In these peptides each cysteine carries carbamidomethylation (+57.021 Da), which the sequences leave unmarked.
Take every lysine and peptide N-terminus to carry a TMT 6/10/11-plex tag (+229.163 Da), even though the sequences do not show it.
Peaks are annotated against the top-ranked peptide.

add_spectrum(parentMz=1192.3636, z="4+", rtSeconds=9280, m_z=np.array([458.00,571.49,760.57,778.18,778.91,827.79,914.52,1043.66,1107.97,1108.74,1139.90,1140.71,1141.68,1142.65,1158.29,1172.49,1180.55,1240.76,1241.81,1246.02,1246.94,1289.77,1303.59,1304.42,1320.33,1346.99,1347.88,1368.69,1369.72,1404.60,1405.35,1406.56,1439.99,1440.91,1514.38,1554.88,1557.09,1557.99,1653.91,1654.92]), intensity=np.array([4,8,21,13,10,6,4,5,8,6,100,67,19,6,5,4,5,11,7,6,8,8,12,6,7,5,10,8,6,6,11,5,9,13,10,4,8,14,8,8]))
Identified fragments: 1139.90 is y18++ | 778.18 is b13++ | 1303.59 is y21++ | 1240.76 is b11+ | 1439.99 is y24++ | 1557.09 is y26++ | 1654.92 is b14+ isotope | 1653.91 is b14+ | 571.49 is b10++ | 1368.69 is b12+ | 1241.81 is b11+ isotope | 1404.60 is y23++ | 1246.02 is y20++ | 1369.72 is b12+ isotope | 914.52 is b8+ | 1554.88 is b13+
Best hit: GSTPEAAAQVVQWVSFADSDIVPPASTWVFPTLGIM[Oxidation]HHN[Deamidated]K (toss-up); else GSTPEAAAQVVQWVSFADSDIVPPASTWVFPTLGIM[Oxidation]HHNK picked at isotope +1 (long shot)
Measured neutral mass: 4765.425 Da

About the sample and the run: Sample from Homo sapiens. Protein digestion was performed with trypsin. Instrument: Orbitrap Fusion Lumos (fragmentation by CID). Low-resolution MS/MS; allow 0.5 m/z on fragment masses.